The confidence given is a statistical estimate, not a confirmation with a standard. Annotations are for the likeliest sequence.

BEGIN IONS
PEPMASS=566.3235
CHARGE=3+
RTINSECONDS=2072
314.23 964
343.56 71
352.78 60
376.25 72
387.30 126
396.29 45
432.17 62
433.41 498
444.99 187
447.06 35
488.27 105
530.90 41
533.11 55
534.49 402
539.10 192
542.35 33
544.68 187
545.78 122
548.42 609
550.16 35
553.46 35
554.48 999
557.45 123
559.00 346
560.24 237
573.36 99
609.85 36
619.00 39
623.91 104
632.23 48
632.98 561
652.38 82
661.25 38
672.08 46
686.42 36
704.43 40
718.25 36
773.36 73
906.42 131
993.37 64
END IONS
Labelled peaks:
m/z 632.98: b9++
m/z 433.41: y2
m/z 534.49: y3
m/z 444.99: b6-H2O++
m/z 906.42: b6
m/z 387.30: y5-H2O++
m/z 488.27: b7-H2O++
m/z 623.91: b9-H2O++
m/z 573.36: b8-H2O++
m/z 652.38: b10-H2O++
m/z 376.25: y1
m/z 993.37: b7
m/z 352.78: y4++
m/z 396.29: y5++
m/z 704.43: y4
m/z 718.25: b4
m/z 686.42: y4-H2O
m/z 553.46: b3-H2O
m/z 447.06: y6++
Proposed peptide: [TMT6plex]-IVEM[Oxidation]STSK[Acetyl]TGK[TMT6plex]
Certainty: 0.99
Modifications: a TMT 6/10/11-plex tag on the N-terminus, oxidation on M4, acetylation on K8 and a TMT 6/10/11-plex tag on K11; Chemical formula: C67[13C]8H131N15[15N]2O24S; Theoretical neutral mass: 1695.9483 Da; Error: +0.2 ppm; Intensity explained: 38%; Bond coverage: 7 of 10; Precursor neutral mass: 1695.949 Da; Order not fixed by the main ion series: I1-M4

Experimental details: Taxonomy: Homo sapiens. Recorded for this sample: material: cells; health: high grade serous ovarian cancer; extract: acetyl-lysine peptide enrichment (acetylome); multiplexed conditions: cell line pairs (platinum-sensitive and resistant), carboplatin 8 h, 24 h or vehicle, plus bridge channel. Proteolysis: trypsin. Mass spectrometer: Orbitrap Fusion. Fragmentation method: CID. Fragment masses are of low resolution, good to about 0.5 m/z.